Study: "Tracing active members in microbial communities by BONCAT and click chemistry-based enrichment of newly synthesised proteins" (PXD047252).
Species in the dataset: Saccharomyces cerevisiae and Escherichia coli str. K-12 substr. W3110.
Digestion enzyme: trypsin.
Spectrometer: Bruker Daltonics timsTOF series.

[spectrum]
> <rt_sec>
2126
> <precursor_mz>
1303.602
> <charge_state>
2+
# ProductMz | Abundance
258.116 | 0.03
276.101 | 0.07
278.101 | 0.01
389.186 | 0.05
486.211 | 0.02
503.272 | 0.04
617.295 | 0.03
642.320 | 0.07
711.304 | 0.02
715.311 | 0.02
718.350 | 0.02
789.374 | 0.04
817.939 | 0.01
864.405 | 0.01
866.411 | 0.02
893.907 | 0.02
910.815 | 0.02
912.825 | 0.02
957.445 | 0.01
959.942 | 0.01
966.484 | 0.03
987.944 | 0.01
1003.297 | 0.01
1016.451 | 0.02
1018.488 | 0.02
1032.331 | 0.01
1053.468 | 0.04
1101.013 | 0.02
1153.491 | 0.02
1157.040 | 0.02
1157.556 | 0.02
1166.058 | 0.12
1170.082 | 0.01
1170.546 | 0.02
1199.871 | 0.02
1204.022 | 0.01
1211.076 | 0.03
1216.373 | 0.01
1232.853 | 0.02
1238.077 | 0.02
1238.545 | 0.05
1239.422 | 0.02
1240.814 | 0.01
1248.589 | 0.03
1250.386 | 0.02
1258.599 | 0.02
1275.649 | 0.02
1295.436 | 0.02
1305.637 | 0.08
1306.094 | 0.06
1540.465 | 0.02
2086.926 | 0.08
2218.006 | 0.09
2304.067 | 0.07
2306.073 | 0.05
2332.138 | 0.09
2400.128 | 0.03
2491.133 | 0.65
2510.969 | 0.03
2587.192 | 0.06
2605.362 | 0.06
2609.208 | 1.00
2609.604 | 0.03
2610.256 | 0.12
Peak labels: 276.101 = y_2, 389.186 = y_3, 617.295 = y_5, 718.350 = y_6, 789.374 = y_7, 486.211 = b_5, 642.320 = b_6, 966.484 = b_9, 1258.599 = b_11, 2218.006 = b_22, 1166.058 = b_23^2, 2491.133 = b_24, 2086.926 = b_21-H2O, 1101.013 = b_22-NH3^2, 1157.040 = b_23-H2O^2, 1157.556 = b_23-NH3^2
Call: SVDPSRPVQYEGGGADTTATDIIC(cam)P
Assignment confidence: fairly high
Mods: carbamidomethylation on C24 | Calculated monoisotopic mass: 2605.1966 Da | Share of listed intensity explained: 36% | Bonds covered: 10 of 24 | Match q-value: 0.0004 | Protein's organism: Escherichia coli | Cleavage: one end was not made by the enzyme | Order not fixed by the main ion series: S1-S5, P7-Q9, Y10-E11, G12-T18, D21-I22